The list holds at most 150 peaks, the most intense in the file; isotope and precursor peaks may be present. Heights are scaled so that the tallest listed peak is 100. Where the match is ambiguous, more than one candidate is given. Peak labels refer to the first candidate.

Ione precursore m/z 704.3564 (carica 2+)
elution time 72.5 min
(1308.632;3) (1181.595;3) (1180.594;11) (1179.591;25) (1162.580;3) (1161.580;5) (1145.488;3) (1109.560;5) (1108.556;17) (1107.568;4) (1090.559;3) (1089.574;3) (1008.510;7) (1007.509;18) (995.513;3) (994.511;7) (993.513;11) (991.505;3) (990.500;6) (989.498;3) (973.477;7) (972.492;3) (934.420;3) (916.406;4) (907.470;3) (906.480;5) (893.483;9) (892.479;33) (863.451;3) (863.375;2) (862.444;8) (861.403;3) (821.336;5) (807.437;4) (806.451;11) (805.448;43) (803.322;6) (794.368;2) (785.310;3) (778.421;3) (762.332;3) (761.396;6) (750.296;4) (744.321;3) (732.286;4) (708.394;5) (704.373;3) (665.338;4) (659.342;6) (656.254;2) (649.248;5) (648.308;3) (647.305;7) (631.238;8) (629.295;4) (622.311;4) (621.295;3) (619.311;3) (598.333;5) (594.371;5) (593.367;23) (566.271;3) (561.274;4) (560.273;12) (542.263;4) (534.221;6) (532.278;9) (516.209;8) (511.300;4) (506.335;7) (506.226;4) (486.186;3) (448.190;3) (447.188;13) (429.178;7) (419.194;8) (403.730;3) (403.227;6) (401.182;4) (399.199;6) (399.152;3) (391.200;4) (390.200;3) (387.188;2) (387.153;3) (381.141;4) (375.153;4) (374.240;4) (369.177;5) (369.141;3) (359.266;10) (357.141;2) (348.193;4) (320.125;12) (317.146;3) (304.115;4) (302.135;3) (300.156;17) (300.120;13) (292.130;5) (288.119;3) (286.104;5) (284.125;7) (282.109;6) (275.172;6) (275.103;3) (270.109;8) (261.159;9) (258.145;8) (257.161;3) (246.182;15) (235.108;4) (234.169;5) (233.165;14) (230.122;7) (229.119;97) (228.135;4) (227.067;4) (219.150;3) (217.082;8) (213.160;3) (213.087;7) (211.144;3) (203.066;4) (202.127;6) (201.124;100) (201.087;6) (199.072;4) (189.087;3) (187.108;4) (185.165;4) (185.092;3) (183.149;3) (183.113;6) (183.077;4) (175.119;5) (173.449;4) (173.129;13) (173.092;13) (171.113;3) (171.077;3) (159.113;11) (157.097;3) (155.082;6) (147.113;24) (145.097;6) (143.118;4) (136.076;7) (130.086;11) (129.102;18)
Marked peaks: y(1)-H2O = 129.102, y(1)-NH3 = 130.086, int. AT-CO = 145.097, y(1) = 147.113, int. AT-H2O = 155.082, int. SP-CO = 157.097, int. AT = 173.092, int. EA-H2O = 183.077, int. SP = 185.092, int. IV-CO = 185.165, int. TD-CO = 189.087, int. TD-H2O = 199.072, int. EA = 201.087, a(2) = 201.124, a(2) isotope = 202.127, int. DS = 203.066, int. PD = 213.087, int. IV = 213.160, int. TD = 217.082, b(2) = 229.119, b(2) isotope = 230.122, int. FI-CO = 233.165, int. FI-CO isotope = 234.169, int. SF = 235.108, y(2) = 246.182, int. FI = 261.159, int. ATD-H2O = 270.109, int. DSP-H2O = 282.109, int. EAT-H2O = 284.125, int. TDS-H2O = 286.104, int. ATD = 288.119, int. DSP = 300.120, b(3) = 300.156, int. EAT = 302.135, int. TDS = 304.115, int. SFI = 348.193, y(3) = 359.266, int. ATDS = 375.153, int. SPDS = 387.153, y(7)(2+) = 403.227, y(7)(2+) isotope = 403.730, int. PDSF = 447.188, int. PDSF isotope = 448.190, y(4) = 506.335, int. PDSFI = 560.273, int. PDSFI isotope = 561.274, y(5) = 593.367, y(5) isotope = 594.371, int. PDSFIV = 659.342, y(6) = 708.394, y(7) = 805.448, y(7) isotope = 806.451, y(8) = 892.479, y(8) isotope = 893.483, y(9)-H2O = 989.498, y(9) = 1007.509, y(9) isotope = 1008.510, y(10) = 1108.556, y(10) isotope = 1109.560, y(11)-H2O = 1161.580, y(11)-H2O isotope = 1162.580, y(11) = 1179.591, y(11) isotope = 1180.594, y(11) 2nd isotope = 1181.595, y(12) = 1308.632
Candidate: VEATDSPDSFIVK, very high, 99%
Modifications: none | Bond coverage: 12 of 12 | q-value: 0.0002 | Neutral mass: 1406.698 Da

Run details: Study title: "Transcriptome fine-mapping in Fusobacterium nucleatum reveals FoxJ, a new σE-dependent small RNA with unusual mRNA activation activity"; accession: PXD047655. The biological source of the sample is Fusobacterium nucleatum subsp. nucleatum ATCC 23726. Experimental condition: strain: ATCC 23726; material: cells; genome: NZ_CP028109.1. Cleavage enzyme: trypsin. MS/MS on Orbitrap Fusion, fragmentation by HCD.